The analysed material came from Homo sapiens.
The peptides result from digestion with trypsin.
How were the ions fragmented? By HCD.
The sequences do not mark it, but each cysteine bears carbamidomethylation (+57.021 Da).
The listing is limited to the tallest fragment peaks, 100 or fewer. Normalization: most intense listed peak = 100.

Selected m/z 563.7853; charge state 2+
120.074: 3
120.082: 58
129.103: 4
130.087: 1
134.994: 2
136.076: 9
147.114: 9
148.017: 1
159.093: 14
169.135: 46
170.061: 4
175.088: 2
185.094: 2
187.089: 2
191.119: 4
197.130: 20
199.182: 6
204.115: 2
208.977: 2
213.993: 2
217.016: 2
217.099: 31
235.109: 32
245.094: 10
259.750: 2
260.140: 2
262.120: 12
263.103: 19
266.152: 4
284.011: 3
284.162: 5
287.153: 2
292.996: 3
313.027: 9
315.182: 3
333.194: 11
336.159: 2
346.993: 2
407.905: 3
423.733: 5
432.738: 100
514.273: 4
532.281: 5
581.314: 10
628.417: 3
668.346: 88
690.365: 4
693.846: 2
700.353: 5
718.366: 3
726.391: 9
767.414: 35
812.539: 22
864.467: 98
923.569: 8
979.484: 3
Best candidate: FN[Deamidated]PVSFTWK
Probability: 0.99
PTMs: deamidation on N2
Calculated monoisotopic mass: 1125.5495 Da
Backbone bonds with an ion: 6 of 8
Protein match: Kelch domain-containing protein 3 (KLHDC3, Q9BQ90)
Position in protein: 271-279
Neutral mass: 1125.556 Da
Stretches of unproven order: F1-N2, F6-T7
Fragment annotation: 120.082 [F immonium]; 129.103 [y1-H2O]; 130.087 [y1-NH3]; 147.114 [y1]; 159.093 [W immonium]; 169.135 [internal PV-CO]; 197.130 [internal PV]; 235.109 [a2]; 245.094 [b2-H2O]; 263.103 [b2]; 266.152 [internal PVS-H2O]; 284.162 [internal PVS]; 315.182 [y2-H2O]; 333.194 [y2]; 336.159 [internal SFT]; 423.733 [y7-H2O^2]; 432.738 [y7^2]; 532.281 [internal PVSFT]; 581.314 [y4]; 668.346 [y5]; 718.366 [internal PVSFTW]; 767.414 [y6]; 864.467 [y7]